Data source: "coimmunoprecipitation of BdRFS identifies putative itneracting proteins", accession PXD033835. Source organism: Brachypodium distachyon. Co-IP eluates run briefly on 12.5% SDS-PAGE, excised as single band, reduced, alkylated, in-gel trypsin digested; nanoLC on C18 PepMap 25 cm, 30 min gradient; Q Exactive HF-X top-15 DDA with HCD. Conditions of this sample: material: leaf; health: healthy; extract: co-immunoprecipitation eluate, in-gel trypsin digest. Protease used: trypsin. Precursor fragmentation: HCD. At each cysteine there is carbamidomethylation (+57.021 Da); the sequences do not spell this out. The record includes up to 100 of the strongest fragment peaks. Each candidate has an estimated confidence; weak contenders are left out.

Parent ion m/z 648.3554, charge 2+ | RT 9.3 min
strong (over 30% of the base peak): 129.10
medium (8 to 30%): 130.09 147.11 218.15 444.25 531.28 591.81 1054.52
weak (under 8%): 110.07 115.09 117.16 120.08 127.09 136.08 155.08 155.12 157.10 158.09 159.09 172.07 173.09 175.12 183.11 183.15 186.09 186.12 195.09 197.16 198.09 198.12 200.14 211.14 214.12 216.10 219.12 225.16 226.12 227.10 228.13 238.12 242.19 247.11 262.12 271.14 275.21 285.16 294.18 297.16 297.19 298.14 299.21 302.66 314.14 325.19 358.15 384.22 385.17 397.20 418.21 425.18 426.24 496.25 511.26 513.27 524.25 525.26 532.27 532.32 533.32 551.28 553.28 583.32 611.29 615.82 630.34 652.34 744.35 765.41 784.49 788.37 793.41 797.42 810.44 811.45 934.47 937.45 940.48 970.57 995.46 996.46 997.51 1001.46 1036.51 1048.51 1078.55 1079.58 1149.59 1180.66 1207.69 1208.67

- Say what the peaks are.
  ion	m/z
y1	147.11
y2	218.15
y4	444.25
y5	531.28
y6	630.34
y7	793.41
y8	940.48
y9	997.51
y10	1054.52
y11++	591.81
b2	242.19
b3	299.21
b10	1078.55
b11	1149.59
y1-H2O	129.10
y1-NH3	130.09
y2-H2O	200.14
y4-H2O	426.24
y5-H2O	513.27
y10-H2O	1036.51
b2-NH3	225.16
GGF internal	262.12
PEA internal	298.14
SPE internal	314.14
SPEA internal	385.17
GGFY internal	425.18
F immonium	120.08
Y immonium	136.08

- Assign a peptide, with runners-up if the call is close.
  #1 LKGGFYVSPEAK (very high, 99%)

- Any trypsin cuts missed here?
  1, on the C-terminal side of K2.

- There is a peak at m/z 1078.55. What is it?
  At m/z 1078.55 the ion is b10, which denotes the first 10 residues (LKGGFYVSPE), charge 1+.

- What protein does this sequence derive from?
  Ribosomal protein L30 ferredoxin-like fold domain-containing protein (LOC100829357, I1J1I2), residues 73 to 84; the same sequence is also encoded elsewhere (other genes: 1).

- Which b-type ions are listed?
  b2, b3, b10 and b11.